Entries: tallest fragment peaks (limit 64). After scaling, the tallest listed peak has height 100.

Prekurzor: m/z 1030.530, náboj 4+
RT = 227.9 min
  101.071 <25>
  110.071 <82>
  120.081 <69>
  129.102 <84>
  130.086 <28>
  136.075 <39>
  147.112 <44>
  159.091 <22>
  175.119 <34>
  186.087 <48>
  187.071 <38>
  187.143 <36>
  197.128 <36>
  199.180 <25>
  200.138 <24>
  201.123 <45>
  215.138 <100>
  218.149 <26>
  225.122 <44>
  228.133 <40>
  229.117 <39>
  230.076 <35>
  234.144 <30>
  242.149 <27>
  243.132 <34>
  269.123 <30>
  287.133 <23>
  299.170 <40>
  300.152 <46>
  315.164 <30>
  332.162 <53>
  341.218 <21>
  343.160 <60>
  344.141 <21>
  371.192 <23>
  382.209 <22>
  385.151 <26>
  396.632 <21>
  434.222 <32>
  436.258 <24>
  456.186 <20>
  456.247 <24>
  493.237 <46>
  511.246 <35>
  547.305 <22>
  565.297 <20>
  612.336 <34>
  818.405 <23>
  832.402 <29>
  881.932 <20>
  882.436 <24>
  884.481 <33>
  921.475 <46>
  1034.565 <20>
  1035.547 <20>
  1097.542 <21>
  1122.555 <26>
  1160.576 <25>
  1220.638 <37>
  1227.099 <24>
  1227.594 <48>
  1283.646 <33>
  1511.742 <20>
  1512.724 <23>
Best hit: ELGQTLIDGGILDDIISEKLEAFNSRYEDLSHLAESK (90%)
PTMs: none | Explained intensity: 52% | Cleavages seen: 10 of 36 | Organism: Homo sapiens
Ion assignments: 101.071 Imm-Q | 110.071 Imm-H | 120.081 Imm-F | 129.102 y1-H2O | 130.086 y1-NH3 | 136.075 Imm-Y | 147.112 y1 | 215.138 a2 | 225.122 b2-H2O | 228.133 internal GGI | 230.076 internal DGG | 234.144 y2 | 243.132 b2 | 269.123 internal GQT-H2O | 287.133 internal GQT | 299.170 internal LGQ | 300.152 b3 | 341.218 internal GGIL | 343.160 internal IDGG | 434.222 y4 | 511.246 b5-H2O | 547.305 y5 | 818.405 y21 3+ | 884.481 y8 | 1227.099 y21 2+ | 1227.594 y21 2+ isotope | 1283.646 y22 2+ | 1511.742 y26 2+

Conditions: The sample is from Homo sapiens. Conditions of this sample: strain: ZR-75-1; material: cultured breast cancer cells; health: breast carcinoma cell line; method: label-free LC-MS/MS, Q Exactive. Digested with trypsin. Fragmentation mode: HCD.